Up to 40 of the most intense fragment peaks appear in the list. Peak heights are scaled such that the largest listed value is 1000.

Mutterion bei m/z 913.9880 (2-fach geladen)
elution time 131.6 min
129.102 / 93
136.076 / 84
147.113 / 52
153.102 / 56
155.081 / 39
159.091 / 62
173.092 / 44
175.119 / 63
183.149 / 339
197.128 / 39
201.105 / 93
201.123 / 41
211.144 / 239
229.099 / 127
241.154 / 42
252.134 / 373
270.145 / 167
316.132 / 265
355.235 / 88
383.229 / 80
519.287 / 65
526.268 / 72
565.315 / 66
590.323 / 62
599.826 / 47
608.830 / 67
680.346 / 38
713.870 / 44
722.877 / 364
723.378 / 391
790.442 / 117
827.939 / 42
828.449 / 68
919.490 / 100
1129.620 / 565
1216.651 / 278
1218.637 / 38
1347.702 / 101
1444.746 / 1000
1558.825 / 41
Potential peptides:
1. ATPLPMSPLESLASSAVR - firm
Mods: none | Formula: C79H135N21O26S | Error: +0.4 ppm | Matched intensity: 90% | Bonds covered: 11 of 17 | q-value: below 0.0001 | Protein match: Pyruvate kinase (MAH20.13, Q9FNN1) | Protein's organism: Arabidopsis thaliana | Precursor neutral mass: 1825.961 Da | Residues the ladder does not order: A1-T2, P8-L9, S11-L12, S14-V17
Annotated peaks: b2-18 = 155.081, b2 = 173.092, y1 = 175.119, internal-PL-28 = 183.149, internal-PM-28 = 201.105, internal-SL = 201.123, internal-PL = 211.144, internal-PM = 229.099, b3-18 = 252.134, b3 = 270.145, internal-PMS = 316.132, a4 = 355.235, b4 = 383.229, y5 = 519.287, internal-PLPMS = 526.268, y11^2 = 565.315, y6 = 590.323, y12-18^2 = 599.826, y12^2 = 608.830, b7-18 = 680.346, y14-18^2 = 713.870, y14^2 = 722.877, y14^2 13C = 723.378, y8 = 790.442, y16^2 = 827.939, y9 = 919.490, y11 = 1129.620, y12 = 1216.651, y13 = 1347.702, y14 = 1444.746

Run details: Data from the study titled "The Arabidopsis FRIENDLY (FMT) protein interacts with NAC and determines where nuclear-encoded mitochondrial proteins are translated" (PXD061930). Origin (species): Arabidopsis thaliana. Recorded for this sample: material: seedlings; time: 8 days growth, 6 h biotin labelling; medium: liquid medium; extract: streptavidin-purified biotinylated proteins, on-bead trypsin digest. The peptides result from digestion with trypsin. Run on Q Exactive Plus.